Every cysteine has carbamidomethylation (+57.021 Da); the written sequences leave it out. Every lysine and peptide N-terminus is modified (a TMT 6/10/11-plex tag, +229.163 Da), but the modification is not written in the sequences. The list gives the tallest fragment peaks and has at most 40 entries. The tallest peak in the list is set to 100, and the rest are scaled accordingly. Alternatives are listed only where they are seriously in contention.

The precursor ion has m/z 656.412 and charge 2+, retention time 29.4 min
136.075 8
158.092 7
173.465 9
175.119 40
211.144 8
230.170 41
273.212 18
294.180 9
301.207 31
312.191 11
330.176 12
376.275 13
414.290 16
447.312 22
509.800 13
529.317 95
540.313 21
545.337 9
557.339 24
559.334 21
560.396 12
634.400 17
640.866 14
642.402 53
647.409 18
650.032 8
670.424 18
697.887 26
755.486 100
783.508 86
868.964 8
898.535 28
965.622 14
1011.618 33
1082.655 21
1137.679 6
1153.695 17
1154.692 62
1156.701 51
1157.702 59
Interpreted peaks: 158.092 is y1-NH3+, 175.119 is y1+, 211.144 is LP internal, 230.170 is tag ion, 273.212 is a1+, 294.180 is PLT-H2O internal, 301.207 is b1+, 312.191 is PLT internal, 330.176 is y3-NH3+, 414.290 is b2+, 529.317 is b3+, 540.313 is y5-NH3+, 557.339 is y5+, 642.402 is b4+, 647.409 is prec-H2O++, 670.424 is y6+, 755.486 is b5+, 783.508 is y7+, 898.535 is y8+, 965.622 is b7+, 1011.618 is y9+
Likeliest peptide: ALDILPLTAR 0.99
Modified residues: only the fixed ones
Chemical formula: C57[13C]4H107N14[15N]O16
Explained intensity: 63%
Bonds covered: 7 of 9
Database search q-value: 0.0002
Source protein: Nucleoporin NIC96 (NIC96, G0S024)
Measured neutral mass: 1310.809 Da

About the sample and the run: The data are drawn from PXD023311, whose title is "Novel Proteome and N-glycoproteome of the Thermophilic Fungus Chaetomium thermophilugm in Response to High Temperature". The sample was taken from Thermochaetoides thermophila. Recorded for this sample: strain: CGMCC 3.17990; material: mycelium; medium: CCM medium; time: 3 days growth; temperature: 30, 50 and 55 °C mixed in one TMT set; fraction: 3. The proteins underwent trypsin digestion. Instrument: Q Exactive Plus, HCD.